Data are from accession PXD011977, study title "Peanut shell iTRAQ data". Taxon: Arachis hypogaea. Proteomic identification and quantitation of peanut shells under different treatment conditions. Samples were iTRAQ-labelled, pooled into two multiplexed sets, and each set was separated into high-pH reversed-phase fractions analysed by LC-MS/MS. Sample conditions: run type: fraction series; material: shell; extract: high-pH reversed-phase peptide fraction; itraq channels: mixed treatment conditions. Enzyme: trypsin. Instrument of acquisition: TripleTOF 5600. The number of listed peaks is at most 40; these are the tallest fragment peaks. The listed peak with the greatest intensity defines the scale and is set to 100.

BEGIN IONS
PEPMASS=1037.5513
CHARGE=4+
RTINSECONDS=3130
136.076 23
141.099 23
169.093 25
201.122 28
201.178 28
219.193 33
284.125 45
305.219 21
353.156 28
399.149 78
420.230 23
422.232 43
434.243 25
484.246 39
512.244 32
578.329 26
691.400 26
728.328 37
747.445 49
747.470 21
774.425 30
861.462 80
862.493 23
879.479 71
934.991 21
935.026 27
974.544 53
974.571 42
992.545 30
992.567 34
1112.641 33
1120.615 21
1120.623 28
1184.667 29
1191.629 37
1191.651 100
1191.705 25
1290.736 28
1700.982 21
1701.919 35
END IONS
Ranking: {"(+304.21)-PVHSHSLQNLQAQAPLTESERM(+15.99)SLQDEIERLNR": "25%", "(+304.21)-KGSITSVQAIYVPADDLTDPAPATTFAHLDATTVLSR": "20%"}
Fragment ions (top candidate): 862.493 b5